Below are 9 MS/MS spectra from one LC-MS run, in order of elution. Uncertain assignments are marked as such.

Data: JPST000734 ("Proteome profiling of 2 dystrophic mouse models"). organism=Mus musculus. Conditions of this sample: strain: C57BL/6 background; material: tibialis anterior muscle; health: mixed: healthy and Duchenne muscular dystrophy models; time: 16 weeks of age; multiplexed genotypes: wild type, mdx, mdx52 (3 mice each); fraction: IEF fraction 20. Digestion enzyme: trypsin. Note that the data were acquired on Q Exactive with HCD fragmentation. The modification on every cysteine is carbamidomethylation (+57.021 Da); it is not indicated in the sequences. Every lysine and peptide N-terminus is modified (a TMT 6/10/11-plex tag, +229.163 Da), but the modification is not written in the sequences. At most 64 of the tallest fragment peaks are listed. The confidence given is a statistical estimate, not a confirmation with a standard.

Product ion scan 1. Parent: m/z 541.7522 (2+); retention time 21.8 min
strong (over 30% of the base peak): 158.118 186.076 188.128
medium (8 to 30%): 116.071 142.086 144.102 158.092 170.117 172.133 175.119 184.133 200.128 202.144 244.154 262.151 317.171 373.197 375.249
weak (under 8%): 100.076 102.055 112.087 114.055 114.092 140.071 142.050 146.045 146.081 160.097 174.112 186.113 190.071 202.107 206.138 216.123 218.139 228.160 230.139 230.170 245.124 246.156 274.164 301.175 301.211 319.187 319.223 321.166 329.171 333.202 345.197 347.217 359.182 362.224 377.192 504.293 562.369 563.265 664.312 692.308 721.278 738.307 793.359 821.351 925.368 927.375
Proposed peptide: DMSEESR
Probability: 0.90
Not ruled out: none
Mods: only the fixed ones | Precursor error: -1.3 ppm | Share of listed intensity explained: 17% | Cleavages seen: 5 of 6 | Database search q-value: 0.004 | Precursor neutral mass: 1081.490 Da | Residues whose order the peaks leave open: M2-S3
Explained peaks: y1 = 175.119, y2 = 262.151, y6 = 738.307, b1 = 345.197, b3 = 563.265, b4 = 692.308, b5 = 821.351, y1-NH3 = 158.092, y2-NH3 = 245.124, y6-NH3 = 721.278, a4 = 664.312, a5 = 793.359, imm(E) = 102.055, imm(R-NH3) = 112.087, intact tag = 230.170

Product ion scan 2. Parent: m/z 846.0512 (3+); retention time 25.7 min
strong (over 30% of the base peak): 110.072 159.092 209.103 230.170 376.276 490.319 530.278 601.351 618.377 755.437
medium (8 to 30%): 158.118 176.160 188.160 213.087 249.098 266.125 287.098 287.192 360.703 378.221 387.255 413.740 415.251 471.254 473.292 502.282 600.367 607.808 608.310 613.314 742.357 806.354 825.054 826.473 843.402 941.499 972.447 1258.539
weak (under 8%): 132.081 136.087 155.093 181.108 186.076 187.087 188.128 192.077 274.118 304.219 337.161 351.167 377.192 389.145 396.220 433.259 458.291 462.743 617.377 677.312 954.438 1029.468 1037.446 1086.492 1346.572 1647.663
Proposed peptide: GQDM[+15.9949]ETEGGGDSWDAHQNK
Probability: 0.99
Not ruled out: none
Mods: oxidation on M4 | Precursor error: -0.8 ppm | Share of listed intensity explained: 83% | Cleavages seen: 12 of 18 | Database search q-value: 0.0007 | Precursor neutral mass: 2535.132 Da | Residues whose order the peaks leave open: T6-D11, S12-W13
Explained peaks: y1 = 376.276, y2 = 490.319, y3 = 618.377, y4 = 755.437, y4 2+ = 378.221, y5 = 826.473, y5 2+ = 413.740, y6 = 941.499, y6 2+ = 471.254, y8 2+ = 607.808, b1 = 287.192, b2 = 415.251, b3 = 530.278, b4 = 677.312, b5 = 806.354, y2-NH3 = 473.292, y3-H2O = 600.367, y3-NH3 = 601.351, y6-NH3 2+ = 462.743, b4-CH4SO = 613.314, b5-CH4SO = 742.357, b6-CH4SO = 843.402, b7-CH4SO = 972.447, b8-CH4SO = 1029.468, b9-CH4SO = 1086.492, b11-CH4SO = 1258.539, a2 = 387.255, a3 = 502.282, internal AH-CO = 181.108, internal AH = 209.103, internal HQ = 266.125, internal SW = 274.118, internal GGGD = 287.098, internal AHQ = 337.161, internal DSW = 389.145, imm(H) = 110.072, imm(W) = 159.092, intact tag = 230.170, y8 2+ iso1 = 608.310

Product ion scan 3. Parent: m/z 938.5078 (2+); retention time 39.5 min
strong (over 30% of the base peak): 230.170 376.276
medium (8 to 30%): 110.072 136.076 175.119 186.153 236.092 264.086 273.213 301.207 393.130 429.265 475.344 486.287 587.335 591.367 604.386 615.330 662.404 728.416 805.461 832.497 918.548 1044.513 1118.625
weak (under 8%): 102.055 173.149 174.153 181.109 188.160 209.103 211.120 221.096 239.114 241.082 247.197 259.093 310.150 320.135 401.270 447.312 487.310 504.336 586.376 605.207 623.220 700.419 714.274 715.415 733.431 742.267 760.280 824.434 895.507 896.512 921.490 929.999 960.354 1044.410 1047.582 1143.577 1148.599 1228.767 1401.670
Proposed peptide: AQGEISNDVEEVK
Probability: 0.99
Not ruled out: none
Mods: only the fixed ones | Precursor error: +1.0 ppm | Share of listed intensity explained: 60% | Cleavages seen: 10 of 12 | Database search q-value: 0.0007 | Precursor neutral mass: 1875.001 Da | Residues whose order the peaks leave open: S6-D8
Explained peaks: y1 = 376.276, y2 = 475.344, y3 = 604.386, y4 = 733.431, y5 = 832.497, y8 = 1148.599, b1 = 301.207, b2 = 429.265, b3 = 486.287, b4 = 615.330, b5 = 728.416, b8 = 1044.513, b9 = 1143.577, b11 = 1401.670, y3-H2O = 586.376, y4-H2O = 715.415, a1 = 273.213, a2 = 401.270, a4 = 587.335, a5 = 700.419, prec-NH3 2+ = 929.999, internal EE-H2O = 241.082, internal EE = 259.093, imm(E) = 102.055, intact tag = 230.170

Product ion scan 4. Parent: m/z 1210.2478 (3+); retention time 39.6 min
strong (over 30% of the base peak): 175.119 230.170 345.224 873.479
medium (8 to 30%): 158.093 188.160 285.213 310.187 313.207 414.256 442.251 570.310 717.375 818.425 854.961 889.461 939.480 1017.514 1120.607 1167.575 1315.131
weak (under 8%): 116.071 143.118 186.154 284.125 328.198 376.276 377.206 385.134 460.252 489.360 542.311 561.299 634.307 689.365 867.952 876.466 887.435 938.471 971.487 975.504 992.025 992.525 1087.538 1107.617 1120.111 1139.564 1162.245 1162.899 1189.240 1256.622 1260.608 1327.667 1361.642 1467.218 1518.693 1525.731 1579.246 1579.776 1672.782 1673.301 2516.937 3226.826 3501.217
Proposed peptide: M[+15.9949]EQFTAQNEEEKTGGM[+15.9949]AGGGPDALQTDGLR
Probability: 0.90
Not ruled out: none
Mods: oxidation on M1 and oxidation on M16 | Precursor error: +0.8 ppm | Share of listed intensity explained: 62% | Cleavages seen: 10 of 29 | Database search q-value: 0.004 | Precursor neutral mass: 3627.722 Da | Residues whose order the peaks leave open: E2-Q3, F4-M16, G18-D22, A23-L24, G28-L29
Explained peaks: y1 = 175.119, y3 = 345.224, y4 = 460.252, y5 = 561.299, y6 = 689.365, y8 = 873.479, y13 = 1256.622, y14 = 1327.667, b1 = 377.206, b3 = 634.307, y1-NH3 = 158.093, y3-NH3 = 328.198, y9-NH3 = 971.487, b2-CH4SO = 442.251, b3-CH4SO = 570.310, b4-CH4SO = 717.375, b5-CH4SO = 818.425, b6-CH4SO = 889.461, b7-CH4SO = 1017.514, b9-CH4SO = 1260.608, b11-CH4SO = 1518.693, internal PDA = 284.125, intact tag = 230.170

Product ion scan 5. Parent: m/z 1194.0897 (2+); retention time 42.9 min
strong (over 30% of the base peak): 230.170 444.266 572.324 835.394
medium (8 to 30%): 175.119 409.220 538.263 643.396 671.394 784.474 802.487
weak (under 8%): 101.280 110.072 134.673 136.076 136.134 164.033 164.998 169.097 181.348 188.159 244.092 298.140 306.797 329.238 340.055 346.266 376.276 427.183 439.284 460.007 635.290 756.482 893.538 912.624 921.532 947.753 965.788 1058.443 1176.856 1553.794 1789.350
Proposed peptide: VDQVLHTQTDADPAEEYAR
Probability: 0.99
Not ruled out: none
Mods: only the fixed ones | Precursor error: +1.9 ppm | Share of listed intensity explained: 83% | Cleavages seen: 10 of 18 | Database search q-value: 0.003 | Precursor neutral mass: 2386.165 Da | Residues whose order the peaks leave open: T7-D12, P13-E15, Y17-A18
Explained peaks: y1 = 175.119, y3 = 409.220, y4 = 538.263, y7 = 835.394, b1 = 329.238, b2 = 444.266, b3 = 572.324, b4 = 671.394, b5 = 784.474, b6 = 921.532, a4 = 643.396, a5 = 756.482, a6 = 893.538, internal PA = 169.097, internal DQ = 244.092, internal PAE = 298.140, internal PAEE = 427.183, imm(H) = 110.072, imm(Y) = 136.076, intact tag = 230.170

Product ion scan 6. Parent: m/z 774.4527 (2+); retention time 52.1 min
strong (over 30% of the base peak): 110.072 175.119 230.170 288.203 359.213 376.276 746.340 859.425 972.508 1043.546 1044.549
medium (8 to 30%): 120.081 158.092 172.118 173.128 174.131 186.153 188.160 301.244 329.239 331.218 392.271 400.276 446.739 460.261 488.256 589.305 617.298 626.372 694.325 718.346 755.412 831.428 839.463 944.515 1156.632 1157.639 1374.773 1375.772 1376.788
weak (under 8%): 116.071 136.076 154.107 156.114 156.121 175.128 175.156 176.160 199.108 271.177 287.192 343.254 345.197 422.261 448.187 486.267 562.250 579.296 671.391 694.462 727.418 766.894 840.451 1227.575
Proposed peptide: EEEELKRR via the M+1 peak
Probability: 0.55
Not ruled out: EEEELISLK 0.20; EEEERIKR via the M+1 peak 0.15
More than one peptide fits the precursor and some of the fragments.
Precursor neutral mass: 1546.891 Da (M+1 peak)
Explained peaks, assuming the first: y1 = 175.119, y2 = 331.218, b1 = 359.213, b2 = 488.256, b3 = 617.298, b4 = 746.340, b5 = 859.425, y1-NH3 = 158.092, a2 = 460.261, a3 = 589.305, a4 = 718.346, a5 = 831.428, intact tag = 230.170

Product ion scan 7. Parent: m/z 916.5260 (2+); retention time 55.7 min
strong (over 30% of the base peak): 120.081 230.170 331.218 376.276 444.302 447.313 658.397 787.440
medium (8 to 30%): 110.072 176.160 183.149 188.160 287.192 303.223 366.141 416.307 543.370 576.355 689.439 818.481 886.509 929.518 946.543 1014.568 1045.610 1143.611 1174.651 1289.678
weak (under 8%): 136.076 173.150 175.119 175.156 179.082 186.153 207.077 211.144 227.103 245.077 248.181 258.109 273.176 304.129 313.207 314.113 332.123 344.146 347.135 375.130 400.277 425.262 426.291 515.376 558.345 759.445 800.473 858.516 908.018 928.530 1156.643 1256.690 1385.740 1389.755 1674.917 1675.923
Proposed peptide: TLVDEVQELEAK
Probability: 0.99
Not ruled out: none
Mods: only the fixed ones | Precursor error: +1.6 ppm | Share of listed intensity explained: 75% | Cleavages seen: 11 of 11 | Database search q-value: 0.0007 | Precursor neutral mass: 1831.037 Da | Residues whose order the peaks leave open: none
Explained peaks: y1 = 376.276, y2 = 447.313, y3 = 576.355, y4 = 689.439, y5 = 818.481, y6 = 946.543, y7 = 1045.610, y8 = 1174.651, y9 = 1289.678, b1 = 331.218, b2 = 444.302, b3 = 543.370, b4 = 658.397, b5 = 787.440, b6 = 886.509, b7 = 1014.568, b8 = 1143.611, b9 = 1256.690, b10 = 1385.740, y3-H2O = 558.345, y5-H2O = 800.473, y6-H2O = 928.530, y6-NH3 = 929.518, y8-H2O = 1156.643, b2-H2O = 426.291, a1 = 303.223, a2 = 416.307, a3 = 515.376, a5 = 759.445, a6 = 858.516, prec-NH3 2+ = 908.018, internal DE = 245.077, internal QE = 258.109, internal VDE = 344.146, intact tag = 230.170

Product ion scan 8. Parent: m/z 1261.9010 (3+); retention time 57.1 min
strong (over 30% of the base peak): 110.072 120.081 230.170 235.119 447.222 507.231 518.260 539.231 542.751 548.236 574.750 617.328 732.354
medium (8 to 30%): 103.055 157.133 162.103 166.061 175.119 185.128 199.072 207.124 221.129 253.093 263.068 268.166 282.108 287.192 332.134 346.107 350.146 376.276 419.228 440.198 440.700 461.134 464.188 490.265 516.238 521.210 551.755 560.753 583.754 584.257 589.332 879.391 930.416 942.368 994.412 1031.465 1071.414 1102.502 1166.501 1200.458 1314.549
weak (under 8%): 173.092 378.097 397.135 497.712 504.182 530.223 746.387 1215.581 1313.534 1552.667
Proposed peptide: GCAVDM[+15.9949]DTALATFIPHDNGPAAIEECCNWFR
Probability: 0.90
Not ruled out: none
Mods: oxidation on M6 | Precursor error: +0.6 ppm | Share of listed intensity explained: 63% | Cleavages seen: 14 of 30 | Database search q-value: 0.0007 | Precursor neutral mass: 3782.681 Da | Residues whose order the peaks leave open: T8-A9, L10-G19, P20-A22, C26-F30
Explained peaks: y1 = 175.119, y6 = 942.368, y7 = 1071.414, y8 = 1200.458, y9 = 1313.534, y12 = 1552.667, b1 = 287.192, b2 = 447.222, b3 = 518.260, b4 = 617.328, b5 = 732.354, b6 = 879.391, b7 = 994.412, b9 = 1166.501, b7-CH4SO = 930.416, b8-CH4SO = 1031.465, b9-CH4SO = 1102.502, b10-CH4SO = 1215.581, a2 = 419.228, a3 = 490.265, a4 = 589.332, internal AL-CO = 157.133, internal TA = 173.092, internal AL = 185.128, internal PH-CO = 207.124, internal PH = 235.119, internal HD = 253.093, internal DM[+15.9949] = 263.068, internal PHD = 350.146, internal DM[+15.9949]D = 378.097, internal PHDN = 464.188, internal PHDNG = 521.210, imm(H) = 110.072, imm(F) = 120.081, intact tag = 230.170

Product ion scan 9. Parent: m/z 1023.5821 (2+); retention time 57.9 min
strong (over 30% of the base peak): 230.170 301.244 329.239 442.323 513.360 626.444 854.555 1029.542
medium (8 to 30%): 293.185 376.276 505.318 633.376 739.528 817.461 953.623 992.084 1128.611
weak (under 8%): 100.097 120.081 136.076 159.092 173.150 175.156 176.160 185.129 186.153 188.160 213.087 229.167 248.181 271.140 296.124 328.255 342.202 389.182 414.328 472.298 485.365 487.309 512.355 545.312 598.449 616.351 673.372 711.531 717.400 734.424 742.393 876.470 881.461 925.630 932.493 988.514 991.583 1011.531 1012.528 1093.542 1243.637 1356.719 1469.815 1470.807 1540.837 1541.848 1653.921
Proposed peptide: VLALLDVPDM[+15.9949]TQEK
Probability: 0.99
Not ruled out: none
Mods: oxidation on M10 | Precursor error: +0.6 ppm | Share of listed intensity explained: 89% | Cleavages seen: 12 of 13 | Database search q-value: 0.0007 | Precursor neutral mass: 2045.150 Da | Residues whose order the peaks leave open: P8-D9
Explained peaks: y1 = 376.276, y2 = 505.318, y3 = 633.376, y4 = 734.424, y5 = 881.461, y7 = 1093.542, b1 = 329.239, b2 = 442.323, b3 = 513.360, b4 = 626.444, b5 = 739.528, b6 = 854.555, b7 = 953.623, b12 = 1541.848, y2-H2O = 487.309, y3-NH3 = 616.351, y4-NH3 = 717.400, y5-CH4SO = 817.461, y6-CH4SO = 932.493, y7-CH4SO = 1029.542, y8-CH4SO = 1128.611, y9-CH4SO = 1243.637, y10-CH4SO = 1356.719, y12-CH4SO = 1540.837, y13-CH4SO = 1653.921, a1 = 301.244, a2 = 414.328, a3 = 485.365, a4 = 598.449, a5 = 711.531, a7 = 925.630, prec-CH4SO 2+ = 991.583, internal LA = 185.129, internal PD = 213.087, internal LLD = 342.202, intact tag = 230.170, prec-CH4SO 2+ iso1 = 992.084